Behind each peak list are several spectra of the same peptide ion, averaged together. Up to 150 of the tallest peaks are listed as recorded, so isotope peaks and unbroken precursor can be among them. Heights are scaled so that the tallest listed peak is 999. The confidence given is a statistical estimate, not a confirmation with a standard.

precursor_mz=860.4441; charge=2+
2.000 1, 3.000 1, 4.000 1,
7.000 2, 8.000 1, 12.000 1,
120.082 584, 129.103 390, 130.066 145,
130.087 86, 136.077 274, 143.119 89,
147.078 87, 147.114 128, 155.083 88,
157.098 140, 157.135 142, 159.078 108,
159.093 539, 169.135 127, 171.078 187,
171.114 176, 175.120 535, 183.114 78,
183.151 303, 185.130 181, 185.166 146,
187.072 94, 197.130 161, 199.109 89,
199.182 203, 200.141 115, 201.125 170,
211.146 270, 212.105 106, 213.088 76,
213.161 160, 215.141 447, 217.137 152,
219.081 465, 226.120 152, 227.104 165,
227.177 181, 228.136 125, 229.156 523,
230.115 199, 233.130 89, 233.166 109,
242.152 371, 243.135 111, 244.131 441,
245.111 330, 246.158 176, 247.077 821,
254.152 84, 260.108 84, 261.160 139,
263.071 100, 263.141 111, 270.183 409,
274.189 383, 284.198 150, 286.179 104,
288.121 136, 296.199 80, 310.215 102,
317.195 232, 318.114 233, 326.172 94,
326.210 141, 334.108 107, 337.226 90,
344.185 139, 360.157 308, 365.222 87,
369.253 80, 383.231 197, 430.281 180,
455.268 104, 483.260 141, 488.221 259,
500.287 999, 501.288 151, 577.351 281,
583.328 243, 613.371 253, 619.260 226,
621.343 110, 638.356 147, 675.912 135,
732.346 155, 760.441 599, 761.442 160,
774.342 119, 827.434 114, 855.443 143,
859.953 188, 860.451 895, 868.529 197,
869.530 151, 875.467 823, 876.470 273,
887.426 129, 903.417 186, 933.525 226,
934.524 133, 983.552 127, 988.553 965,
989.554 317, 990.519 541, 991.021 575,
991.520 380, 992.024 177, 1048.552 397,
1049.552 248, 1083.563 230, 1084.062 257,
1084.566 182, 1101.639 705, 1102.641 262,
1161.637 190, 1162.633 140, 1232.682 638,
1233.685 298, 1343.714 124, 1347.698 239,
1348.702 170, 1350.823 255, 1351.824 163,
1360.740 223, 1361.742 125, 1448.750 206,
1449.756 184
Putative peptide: DMLQMLLDFLPEVR
Probability: 0.99
Alternative assignments: -
PTMs: none; Monoisotopic mass: 1718.8735 Da; Matched intensity: 39%; Stretches of unproven order: D1-M2, P11-E12
Ion assignments:
m/z 175.120: y1
m/z 274.189: y2
m/z 500.287: y4
m/z 613.371: y5
m/z 760.441: y6
m/z 875.467: y7
m/z 988.553: y8
m/z 1101.639: y9
m/z 1232.682: y10
m/z 1360.740: y11
m/z 247.077: b2
m/z 360.157: b3
m/z 488.221: b4
m/z 619.260: b5
m/z 732.346: b6
m/z 483.260: y4-NH3
m/z 1343.714: y11-NH3
m/z 219.081: a2
m/z 860.451: precursor²⁺
m/z 326.172: internal PEV
m/z 120.082: immonium F
m/z 501.288: y4 iso1
m/z 761.442: y6 iso1
m/z 876.470: y7 iso1
m/z 989.554: y8 iso1
m/z 1102.641: y9 iso1
m/z 1233.685: y10 iso1
m/z 1361.742: y11 iso1

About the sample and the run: Biological source: Escherichia coli. Note that fragmentation was by HCD.